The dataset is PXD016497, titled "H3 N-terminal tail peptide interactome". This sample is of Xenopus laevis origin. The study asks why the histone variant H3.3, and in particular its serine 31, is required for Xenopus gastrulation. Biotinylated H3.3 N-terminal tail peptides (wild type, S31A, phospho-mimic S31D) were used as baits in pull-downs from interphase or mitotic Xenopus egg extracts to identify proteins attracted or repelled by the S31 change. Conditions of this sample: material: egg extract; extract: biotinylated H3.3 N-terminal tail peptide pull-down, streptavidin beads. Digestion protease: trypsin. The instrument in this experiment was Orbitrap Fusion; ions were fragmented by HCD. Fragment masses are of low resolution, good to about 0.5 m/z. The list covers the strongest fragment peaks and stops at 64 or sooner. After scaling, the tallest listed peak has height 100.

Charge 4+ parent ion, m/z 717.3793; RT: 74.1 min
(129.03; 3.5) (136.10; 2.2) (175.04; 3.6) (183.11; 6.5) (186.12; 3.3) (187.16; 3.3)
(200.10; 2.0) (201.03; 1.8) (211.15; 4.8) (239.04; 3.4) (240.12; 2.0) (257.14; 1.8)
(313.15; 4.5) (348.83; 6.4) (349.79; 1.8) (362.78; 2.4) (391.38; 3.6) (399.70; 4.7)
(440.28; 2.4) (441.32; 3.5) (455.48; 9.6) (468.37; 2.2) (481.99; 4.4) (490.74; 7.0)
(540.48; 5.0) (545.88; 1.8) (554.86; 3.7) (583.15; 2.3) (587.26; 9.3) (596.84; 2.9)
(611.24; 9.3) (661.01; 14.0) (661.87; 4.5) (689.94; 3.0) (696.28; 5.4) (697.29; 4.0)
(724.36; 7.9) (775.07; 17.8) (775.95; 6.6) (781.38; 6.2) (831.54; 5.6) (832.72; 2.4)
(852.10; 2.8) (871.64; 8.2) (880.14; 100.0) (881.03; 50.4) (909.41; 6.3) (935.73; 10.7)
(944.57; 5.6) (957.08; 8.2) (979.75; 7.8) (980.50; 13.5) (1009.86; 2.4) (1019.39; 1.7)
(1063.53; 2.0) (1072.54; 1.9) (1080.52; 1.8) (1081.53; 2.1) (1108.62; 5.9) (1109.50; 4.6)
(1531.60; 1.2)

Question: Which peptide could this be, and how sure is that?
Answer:
#1 VGRPSNIGQAQPIIDQLAEEARSFNR (prob. 99%)

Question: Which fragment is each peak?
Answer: {"a2": 129.03, "y1": 175.04, "b3": 313.15, "b7^2": 362.78, "b8^2": 391.38, "y7^2": 440.28, "b9^2": 455.48, "b10^2": 490.74, "y15^3": 587.26, "y10^2": 596.84, "b6": 611.24, "y11^2": 661.01, "b7": 724.36, "y13^2": 775.07, "b8": 781.38, "y14^2": 831.54, "y15-17^2": 871.64, "y15^2": 880.14, "b9": 909.41, "y17^2": 979.75, "b10": 980.50, "b11": 1108.62, "b11 13C": 1109.50}